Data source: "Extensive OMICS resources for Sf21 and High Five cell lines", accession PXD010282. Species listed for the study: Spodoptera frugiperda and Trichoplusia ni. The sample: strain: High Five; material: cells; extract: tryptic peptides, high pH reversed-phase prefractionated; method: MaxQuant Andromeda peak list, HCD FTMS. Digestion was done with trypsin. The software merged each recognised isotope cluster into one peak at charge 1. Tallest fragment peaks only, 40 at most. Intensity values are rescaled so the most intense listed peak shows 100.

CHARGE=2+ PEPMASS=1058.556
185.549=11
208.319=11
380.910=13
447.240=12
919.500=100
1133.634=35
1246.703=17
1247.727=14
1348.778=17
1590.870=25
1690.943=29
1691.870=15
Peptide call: GPEAATGGQTLTLPVYLNSAR
Confidence in the match: fairly confident
Mods: none
Molecular formula: C92H150N26O31
Calculated monoisotopic mass: 2115.0960 Da
Bonds covered: 5 of 20
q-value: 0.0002
From protein: Dynein heavy chain, cytoplasmic (LOC113503403, A0A7E5WLB6)
Taxon: Trichoplusia ni
Observed mass: 2115.097 Da
Stretches of unproven order: G1-A5, T6-T10, T12-L13, P14-L17, N18-R21
Identified fragments:
ion	m/z
y4	447.240
y8	919.500
y10	1133.634
y11	1246.703
y16	1690.943